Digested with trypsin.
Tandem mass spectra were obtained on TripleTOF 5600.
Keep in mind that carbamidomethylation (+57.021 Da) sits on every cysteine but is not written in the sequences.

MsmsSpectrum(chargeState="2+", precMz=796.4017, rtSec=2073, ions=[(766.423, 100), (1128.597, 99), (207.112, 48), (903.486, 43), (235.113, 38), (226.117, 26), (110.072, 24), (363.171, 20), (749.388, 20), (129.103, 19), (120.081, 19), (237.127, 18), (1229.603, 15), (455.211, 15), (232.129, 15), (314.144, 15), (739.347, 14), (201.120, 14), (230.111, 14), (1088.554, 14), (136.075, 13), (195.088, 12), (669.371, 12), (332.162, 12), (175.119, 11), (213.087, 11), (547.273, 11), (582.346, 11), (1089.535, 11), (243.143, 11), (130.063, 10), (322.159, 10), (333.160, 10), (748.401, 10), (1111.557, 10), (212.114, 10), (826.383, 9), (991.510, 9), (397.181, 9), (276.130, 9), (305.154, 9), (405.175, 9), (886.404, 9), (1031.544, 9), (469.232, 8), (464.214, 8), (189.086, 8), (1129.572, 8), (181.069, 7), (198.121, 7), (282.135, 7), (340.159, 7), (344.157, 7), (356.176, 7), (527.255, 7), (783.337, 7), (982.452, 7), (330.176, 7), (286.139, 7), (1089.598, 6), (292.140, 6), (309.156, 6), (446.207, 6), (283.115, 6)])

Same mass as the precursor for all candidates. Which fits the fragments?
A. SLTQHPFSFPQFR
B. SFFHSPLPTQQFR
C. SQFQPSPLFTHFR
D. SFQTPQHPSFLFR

Answer: D (SFQTPQHPSFLFR). Matched b and y ions per candidate: 2 for A, 1 for B, 2 for C and 10 for D.

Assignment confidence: very strong
What each peak is:
766.423,y6
1128.597,y9
207.112,a2
903.486,y7
226.117,int PQ
110.072,Imm-H
363.171,b3
749.388,y6-NH3
120.081,Imm-F
669.371,y5
332.162,int PSF
175.119,y1
582.346,y4
1111.557,y9-NH3
826.383,b7
1031.544,y8
464.214,b4
446.207,b4-H2O